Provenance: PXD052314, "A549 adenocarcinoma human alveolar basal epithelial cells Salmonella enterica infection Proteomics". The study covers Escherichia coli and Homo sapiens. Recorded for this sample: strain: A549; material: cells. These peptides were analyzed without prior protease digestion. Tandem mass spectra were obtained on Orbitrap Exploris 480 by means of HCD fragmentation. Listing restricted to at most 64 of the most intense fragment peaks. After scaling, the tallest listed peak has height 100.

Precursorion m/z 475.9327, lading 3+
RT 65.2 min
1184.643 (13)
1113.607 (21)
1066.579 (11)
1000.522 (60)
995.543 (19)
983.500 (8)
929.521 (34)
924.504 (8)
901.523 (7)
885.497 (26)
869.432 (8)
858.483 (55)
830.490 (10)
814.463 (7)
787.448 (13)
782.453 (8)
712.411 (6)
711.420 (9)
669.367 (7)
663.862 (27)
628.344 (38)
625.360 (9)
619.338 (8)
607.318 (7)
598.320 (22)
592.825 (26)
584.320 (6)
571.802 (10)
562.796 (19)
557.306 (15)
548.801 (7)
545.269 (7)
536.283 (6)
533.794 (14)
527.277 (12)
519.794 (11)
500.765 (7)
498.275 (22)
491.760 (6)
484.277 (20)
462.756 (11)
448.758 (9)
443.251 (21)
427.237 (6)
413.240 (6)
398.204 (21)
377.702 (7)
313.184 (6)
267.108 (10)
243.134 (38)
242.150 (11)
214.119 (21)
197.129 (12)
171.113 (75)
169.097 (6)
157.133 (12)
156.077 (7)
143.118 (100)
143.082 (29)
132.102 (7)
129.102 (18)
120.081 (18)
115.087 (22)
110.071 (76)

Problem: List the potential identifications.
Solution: VAAAIDARIFHEL
Est. probability: 99%

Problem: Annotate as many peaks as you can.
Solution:
132.102 → y_1
398.204 → y_3
545.269 → y_4
814.463 → y_6
885.497 → y_7
443.251 → y_7(2+)
1000.522 → y_8
500.765 → y_8(2+)
1113.607 → y_9
557.306 → y_9(2+)
1184.643 → y_10
592.825 → y_10(2+)
628.344 → y_11(2+)
663.862 → y_12(2+)
171.113 → b_2
242.150 → b_3
313.184 → b_4
243.134 → y_2-H2O
983.500 → y_8-NH3
491.760 → y_8-H2O(2+)
619.338 → y_11-H2O(2+)
143.118 → a_2
115.087 → int(AA-CO)
143.082 → int(AA)
214.119 → int(AAA)
267.108 → int(HE)
110.071 → immonium H
120.081 → immonium F

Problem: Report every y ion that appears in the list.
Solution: y1, y3, y4, y6, y7, y8, y9, y10, y11 and y12.

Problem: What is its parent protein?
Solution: C-1-tetrahydrofolate synthase, cytoplasmic (MTHFD1, P11586, Homo sapiens), residues 456 to 468.